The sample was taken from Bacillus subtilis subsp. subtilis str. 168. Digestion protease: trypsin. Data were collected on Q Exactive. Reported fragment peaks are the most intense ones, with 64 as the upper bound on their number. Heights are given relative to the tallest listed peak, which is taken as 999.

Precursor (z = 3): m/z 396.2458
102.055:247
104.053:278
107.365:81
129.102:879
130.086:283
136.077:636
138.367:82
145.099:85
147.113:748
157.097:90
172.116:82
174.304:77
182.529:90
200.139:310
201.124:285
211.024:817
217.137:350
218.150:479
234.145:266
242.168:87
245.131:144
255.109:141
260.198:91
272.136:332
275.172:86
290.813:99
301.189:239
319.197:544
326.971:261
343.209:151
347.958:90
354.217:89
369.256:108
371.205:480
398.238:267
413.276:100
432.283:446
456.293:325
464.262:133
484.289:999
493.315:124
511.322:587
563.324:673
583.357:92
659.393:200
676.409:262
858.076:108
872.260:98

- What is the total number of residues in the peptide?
  11 residues.

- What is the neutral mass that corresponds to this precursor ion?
  1185.716 Da [(m/z − 1.00728) × 3].

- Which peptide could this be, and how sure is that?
  KATPIIMLTAK
Posterior probability: 99%

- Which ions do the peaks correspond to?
  104.053 [Imm-M]; 129.102 [y1-H2O]; 130.086 [y1-NH3]; 147.113 [y1]; 200.139 [b2]; 201.124 [y2-NH3]; 217.137 [int. IM-CO]; 218.150 [y2]; 245.131 [int. IM]; 301.189 [b3]; 319.197 [y3]; 398.238 [b4]; 432.283 [y4]; 493.315 [b5-H2O]; 511.322 [b5]; 563.324 [y5]; 659.393 [y6-NH3]; 676.409 [y6]

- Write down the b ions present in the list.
  b2, b3, b4 and b5.

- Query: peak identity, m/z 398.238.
  m/z 398.238 represents b4, namely the first 4 residues (KATP), charge 1+.

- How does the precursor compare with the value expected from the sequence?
  Error in ppm: 0.0 (calculated m/z 396.2458).

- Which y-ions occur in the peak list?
  y1, y2, y3, y4, y5 and y6.